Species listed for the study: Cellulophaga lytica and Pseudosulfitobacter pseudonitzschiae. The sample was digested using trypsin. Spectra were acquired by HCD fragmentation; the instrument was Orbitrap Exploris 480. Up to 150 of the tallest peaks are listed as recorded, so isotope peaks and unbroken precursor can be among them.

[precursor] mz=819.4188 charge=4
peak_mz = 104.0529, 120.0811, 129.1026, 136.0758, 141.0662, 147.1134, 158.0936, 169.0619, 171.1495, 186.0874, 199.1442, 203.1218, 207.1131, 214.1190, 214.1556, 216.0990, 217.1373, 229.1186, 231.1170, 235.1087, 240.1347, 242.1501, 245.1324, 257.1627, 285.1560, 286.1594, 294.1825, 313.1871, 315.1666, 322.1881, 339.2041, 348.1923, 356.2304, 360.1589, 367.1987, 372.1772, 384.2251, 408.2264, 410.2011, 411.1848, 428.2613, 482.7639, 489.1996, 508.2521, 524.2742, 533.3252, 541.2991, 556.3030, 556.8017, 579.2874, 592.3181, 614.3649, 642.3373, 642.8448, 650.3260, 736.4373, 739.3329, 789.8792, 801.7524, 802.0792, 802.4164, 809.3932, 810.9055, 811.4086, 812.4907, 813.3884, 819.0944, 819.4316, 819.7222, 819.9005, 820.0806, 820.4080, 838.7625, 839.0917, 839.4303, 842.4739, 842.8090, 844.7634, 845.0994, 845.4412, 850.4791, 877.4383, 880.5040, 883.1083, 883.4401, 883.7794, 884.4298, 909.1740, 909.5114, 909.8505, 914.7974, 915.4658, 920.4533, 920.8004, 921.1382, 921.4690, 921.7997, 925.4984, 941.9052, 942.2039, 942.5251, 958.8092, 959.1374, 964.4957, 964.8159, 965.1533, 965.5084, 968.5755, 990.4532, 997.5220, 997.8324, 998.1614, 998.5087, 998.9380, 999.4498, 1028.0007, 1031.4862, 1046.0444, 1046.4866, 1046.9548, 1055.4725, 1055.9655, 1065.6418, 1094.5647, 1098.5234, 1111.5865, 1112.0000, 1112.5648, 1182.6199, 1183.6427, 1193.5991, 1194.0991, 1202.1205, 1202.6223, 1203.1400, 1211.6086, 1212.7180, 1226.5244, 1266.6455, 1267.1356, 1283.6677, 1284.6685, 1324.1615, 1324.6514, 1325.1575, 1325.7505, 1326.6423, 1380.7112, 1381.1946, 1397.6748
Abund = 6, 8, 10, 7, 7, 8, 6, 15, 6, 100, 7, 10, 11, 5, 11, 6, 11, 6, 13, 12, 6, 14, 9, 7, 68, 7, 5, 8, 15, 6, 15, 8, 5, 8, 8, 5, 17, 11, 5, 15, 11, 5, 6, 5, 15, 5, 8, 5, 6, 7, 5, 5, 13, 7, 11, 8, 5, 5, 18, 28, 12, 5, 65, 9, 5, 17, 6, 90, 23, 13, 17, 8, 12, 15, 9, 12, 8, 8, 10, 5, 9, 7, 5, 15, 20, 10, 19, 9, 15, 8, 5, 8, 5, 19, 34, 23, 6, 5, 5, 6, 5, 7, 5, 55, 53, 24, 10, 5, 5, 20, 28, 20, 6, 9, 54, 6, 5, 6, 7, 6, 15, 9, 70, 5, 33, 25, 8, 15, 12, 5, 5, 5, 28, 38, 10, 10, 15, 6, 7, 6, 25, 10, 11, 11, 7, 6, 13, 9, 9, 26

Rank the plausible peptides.
ANVVMLDEPTNHLDLESITAFNNSLKNFK
Match probability: 99%

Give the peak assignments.
M immonium = 104.0529; F immonium = 120.0811; y1-H2O = 129.1026; y1 = 147.1134; a2 = 158.0936; b2-NH3 = 169.0619; b2 = 186.0874; y5+++ = 217.1373; a3 = 257.1627; b3 = 285.1560; b3 isotope = 286.1594; y2 = 294.1825; int(NVV) = 313.1871; int(NSL) = 315.1666; a4 = 356.2304; int(MLD) = 360.1589; b4-NH3 = 367.1987; b4 = 384.2251; y3 = 408.2264; y8++ = 482.7639; int(MLDE) = 489.1996; y9++ = 556.3030; y9++ isotope = 556.8017; y11++ = 642.3373; y11++ isotope = 642.8448; y6 = 736.4373; y21+++ = 801.7524; y22+++ = 844.7634; y22+++ isotope = 845.0994; y22+++ 2nd isotope = 845.4412; y7 = 850.4791; y23+++ = 883.1083; y23+++ isotope = 883.4401; y23+++ 2nd isotope = 883.7794; y24+++ = 920.8004; y24+++ isotope = 921.1382; y24+++ 2nd isotope = 921.4690; y24+++ 3rd isotope = 921.7997; y25+++ = 964.4957; y26+++ = 997.5220; y18++ = 1046.0444; y9-NH3 = 1094.5647; y9 = 1111.5865; y10 = 1182.6199; y21-NH3++ = 1193.5991; y21-NH3++ isotope = 1194.0991; y21++ = 1202.1205; y21++ isotope = 1202.6223; y22++ = 1266.6455; y11 = 1283.6677; y11 isotope = 1284.6685; y23++ = 1324.1615; y24++ = 1380.7112

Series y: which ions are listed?
y1, y2, y3, y5, y6, y7, y8, y9, y10, y11, y18, y21, y22, y23, y24, y25 and y26.

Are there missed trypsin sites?
The chain stayed uncut after K26, which makes 1.

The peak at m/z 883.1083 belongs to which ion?
m/z 883.1083 corresponds to y23+++, i.e. the last 23 residues (DEPTNHLDLESITAFNNSLKNFK), charge 3+.